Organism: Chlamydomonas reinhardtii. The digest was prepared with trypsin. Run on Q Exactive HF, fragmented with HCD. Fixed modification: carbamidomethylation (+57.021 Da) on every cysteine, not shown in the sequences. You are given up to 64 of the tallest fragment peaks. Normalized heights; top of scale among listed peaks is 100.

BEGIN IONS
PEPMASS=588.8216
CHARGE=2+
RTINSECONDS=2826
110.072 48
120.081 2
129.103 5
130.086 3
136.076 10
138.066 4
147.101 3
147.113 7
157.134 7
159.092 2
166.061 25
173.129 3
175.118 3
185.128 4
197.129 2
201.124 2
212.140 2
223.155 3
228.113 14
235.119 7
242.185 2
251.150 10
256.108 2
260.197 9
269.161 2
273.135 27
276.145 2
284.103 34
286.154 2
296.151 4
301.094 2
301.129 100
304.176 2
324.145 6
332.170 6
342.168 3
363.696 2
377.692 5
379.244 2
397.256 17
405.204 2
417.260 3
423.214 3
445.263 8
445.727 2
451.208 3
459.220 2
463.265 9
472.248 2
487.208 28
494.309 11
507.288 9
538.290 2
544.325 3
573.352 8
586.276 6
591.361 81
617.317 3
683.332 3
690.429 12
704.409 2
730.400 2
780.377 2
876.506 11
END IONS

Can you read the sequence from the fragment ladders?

For the precursor at m/z 588.8216 in charge state 2+, the neutral mass is 1175.629 Da.

y ions, from the C-terminus, starting at water plus a proton (19.018):
y1 147.113: +128.095 = K
y2 260.197: +113.084 = L/I
y3 397.256: +137.059 = H
y4 494.309: +97.053 = P
y5 591.361: +97.052 = P
y6 690.429: +99.068 = V
y7 876.506: +186.077 = W
The gap from the last y ion to the whole peptide (MH+) is 300.13, which corresponds to possibly H + Y, or N + W (order not shown)

From a start of one proton (1.007), the b ions read from the N-terminal end:
b2 301.129: +300.122 = possibly H + Y, or N + W (order not shown)
b3 487.208: +186.079 = W
b4 586.276: +99.068 = V
b5 683.332: +97.056 = P
b6 780.377: +97.045 = P
Gap between the last b ion and the whole peptide (MH+, less water): 378.25 = a gap that this step does not resolve

From these steps alone: (300.122 Da)WVPPHLK. Any L could be I.

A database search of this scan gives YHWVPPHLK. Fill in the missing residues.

YH accounts for the 300.122 gap (calc. 300.122).
Peptide mass: 1175.624 Da (calculated).

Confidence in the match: almost certain
Peak labels:
* 147.113 = y1
* 260.197 = y2
* 397.256 = y3
* 494.309 = y4
* 591.361 = y5
* 690.429 = y6
* 876.506 = y7
* 507.288 = y8(2+)
* 301.129 = b2
* 487.208 = b3
* 586.276 = b4
* 683.332 = b5
* 342.168 = b5(2+)
* 780.377 = b6
* 459.220 = b7(2+)
* 129.103 = y1-H2O
* 130.086 = y1-NH3
* 242.185 = y2-H2O
* 379.244 = y3-H2O
* 273.135 = a2
* 197.129 = internal-VP
* 223.155 = internal-HL-CO
* 235.119 = internal-PH
* 251.150 = internal-HL
* 286.154 = internal-WV
* 296.151 = internal-HW-CO
* 324.145 = internal-HW
* 332.170 = internal-PPH
* 423.214 = internal-HWV
* 110.072 = Imm-H
* 136.076 = Imm-Y
* 159.092 = Imm-W